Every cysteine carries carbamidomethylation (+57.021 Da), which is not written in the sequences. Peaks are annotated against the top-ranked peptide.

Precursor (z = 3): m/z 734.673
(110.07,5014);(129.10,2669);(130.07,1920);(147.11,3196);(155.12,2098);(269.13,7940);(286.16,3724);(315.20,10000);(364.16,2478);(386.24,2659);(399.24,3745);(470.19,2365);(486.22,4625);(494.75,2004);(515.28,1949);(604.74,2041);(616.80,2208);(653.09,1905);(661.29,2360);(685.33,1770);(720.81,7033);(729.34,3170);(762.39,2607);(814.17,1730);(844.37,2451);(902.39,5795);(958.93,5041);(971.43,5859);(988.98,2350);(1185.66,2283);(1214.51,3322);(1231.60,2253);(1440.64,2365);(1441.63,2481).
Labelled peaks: 110.07 imm H, 129.10 y1-H2O, 130.07 a1, 147.11 y1, 269.13 b2-NH3, 286.16 b2, 315.20 y3, 364.16 y7-H2O²⁺, 386.24 y4, 399.24 b3, 470.19 internal PEGGE, 486.22 y9²⁺, 494.75 b8²⁺, 515.28 y5, 720.81 y14²⁺, 729.34 b13²⁺, 762.39 b6, 844.37 b15²⁺, 902.39 y17²⁺, 958.93 y18²⁺, 971.43 y9, 1214.51 y12, 1440.64 b13-NH3, 1441.63 b13-NH3+i
Candidate: (+26)-MKLPEHPEGGEPEDDEAPAK - 85%; another sequence or form - 15%
Share of listed intensity explained: 82% | Backbone bonds with an ion: 10 of 19 | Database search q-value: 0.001 | Protein match: Cell growth-regulating nucleolar protein (LYAR, Q9NX58) | Species: Homo sapiens

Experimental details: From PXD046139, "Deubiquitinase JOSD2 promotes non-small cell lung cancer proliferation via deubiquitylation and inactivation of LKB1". Sample source (organism): Homo sapiens. The study asks how the deubiquitinase JOSD2 promotes non-small cell lung cancer growth, and it identifies LKB1 as a substrate whose kinase activity JOSD2 suppresses. Sample details: material: cell lysate affinity pull-down. The proteins underwent trypsin digestion. MS/MS on Q Exactive Plus, fragmentation by HCD.